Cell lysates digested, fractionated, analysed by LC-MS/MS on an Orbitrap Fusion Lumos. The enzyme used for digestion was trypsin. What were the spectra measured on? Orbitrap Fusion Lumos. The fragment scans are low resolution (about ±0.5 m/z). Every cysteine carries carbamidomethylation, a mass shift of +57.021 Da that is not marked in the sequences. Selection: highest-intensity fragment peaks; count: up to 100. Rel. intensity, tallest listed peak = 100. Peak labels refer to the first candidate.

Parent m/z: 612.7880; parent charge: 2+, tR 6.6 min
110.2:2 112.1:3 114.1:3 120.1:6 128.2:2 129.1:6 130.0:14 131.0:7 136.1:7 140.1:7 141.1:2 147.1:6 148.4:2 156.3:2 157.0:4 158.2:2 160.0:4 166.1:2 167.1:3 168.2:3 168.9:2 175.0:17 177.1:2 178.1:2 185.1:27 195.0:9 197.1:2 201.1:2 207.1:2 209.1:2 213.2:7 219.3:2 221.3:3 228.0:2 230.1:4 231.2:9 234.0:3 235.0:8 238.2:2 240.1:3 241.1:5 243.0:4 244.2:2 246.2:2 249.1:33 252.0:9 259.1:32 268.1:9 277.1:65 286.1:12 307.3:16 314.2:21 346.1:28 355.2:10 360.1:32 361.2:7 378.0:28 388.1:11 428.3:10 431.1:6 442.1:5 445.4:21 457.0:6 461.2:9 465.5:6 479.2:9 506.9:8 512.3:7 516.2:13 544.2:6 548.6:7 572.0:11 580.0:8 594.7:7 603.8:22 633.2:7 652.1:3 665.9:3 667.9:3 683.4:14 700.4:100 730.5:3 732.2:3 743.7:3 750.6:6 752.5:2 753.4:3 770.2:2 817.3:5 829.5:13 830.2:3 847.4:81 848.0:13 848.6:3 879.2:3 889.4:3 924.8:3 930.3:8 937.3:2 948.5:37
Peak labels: 175.0 y1 | 249.1 a2 | 259.1 b2-H2O or y5++ | 277.1 b2 | 307.3 y6++ | 346.1 y3 | 360.1 b3-H2O | 361.2 b3-H2O isotope | 378.0 b3 | 445.4 y4 | 516.2 y5 | 603.8 prec-H2O++ | 683.4 y7-NH3 | 700.4 y7 | 829.5 y8-H2O | 847.4 y8 | 948.5 y9
Best match: M(ox)ETFSPAVGNR (prob. 0.99)
Molecular formula: C51H81N15O18S | Calculated monoisotopic mass: 1223.5605 Da | Mass error: +0.8 ppm | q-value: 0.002 | Measured neutral mass: 1223.561 Da | Residues the ladder does not order: M1-E2, G9-N10